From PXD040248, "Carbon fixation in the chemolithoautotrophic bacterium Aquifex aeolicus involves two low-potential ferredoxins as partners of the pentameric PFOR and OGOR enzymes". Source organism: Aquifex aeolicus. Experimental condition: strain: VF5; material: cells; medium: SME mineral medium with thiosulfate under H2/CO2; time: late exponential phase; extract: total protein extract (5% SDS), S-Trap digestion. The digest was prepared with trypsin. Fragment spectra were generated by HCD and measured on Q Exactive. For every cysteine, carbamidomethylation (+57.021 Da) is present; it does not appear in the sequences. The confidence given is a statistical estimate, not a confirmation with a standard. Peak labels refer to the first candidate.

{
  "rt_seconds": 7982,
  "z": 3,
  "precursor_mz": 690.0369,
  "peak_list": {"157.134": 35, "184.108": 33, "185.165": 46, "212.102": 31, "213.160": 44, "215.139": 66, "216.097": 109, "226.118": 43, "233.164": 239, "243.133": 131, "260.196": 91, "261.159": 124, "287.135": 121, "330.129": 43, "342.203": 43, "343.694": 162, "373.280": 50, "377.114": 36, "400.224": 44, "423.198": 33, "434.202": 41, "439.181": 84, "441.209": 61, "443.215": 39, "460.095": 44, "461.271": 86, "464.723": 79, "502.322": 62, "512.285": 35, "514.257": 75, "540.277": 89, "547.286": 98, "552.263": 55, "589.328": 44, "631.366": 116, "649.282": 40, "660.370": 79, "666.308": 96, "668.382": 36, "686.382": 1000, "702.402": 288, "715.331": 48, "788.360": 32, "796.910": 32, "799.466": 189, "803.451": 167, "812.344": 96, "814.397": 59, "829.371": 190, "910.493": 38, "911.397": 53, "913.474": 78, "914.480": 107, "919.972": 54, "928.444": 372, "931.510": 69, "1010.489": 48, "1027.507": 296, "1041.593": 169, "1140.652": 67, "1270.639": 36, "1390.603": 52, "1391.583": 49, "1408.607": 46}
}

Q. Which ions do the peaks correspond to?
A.
y5	461.271
y6	589.328
y7	686.382
y7(2+)	343.694
y8	799.466
y10	1041.593
y11	1140.652
b2	212.102
b6	666.308
b7	829.371
b8	928.444
b9	1027.507
y9-18	910.493
b6-17	649.282
b7-17	812.344
b9-17	1010.489
a2	184.108
int. VI-28	185.165
int. VI	213.160
int. IE-28	215.139
int. GSA	216.097
int. PQ	226.118
int. IE	243.133
int. VIE	342.203
int. PPED	439.181
int. PQGSA	441.209
int. PQGSAV	540.277
int. PPEDI	552.263
int. PPEDIY	715.331

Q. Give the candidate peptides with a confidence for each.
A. NPPEDIYVVIEIPQGSAVK (99%)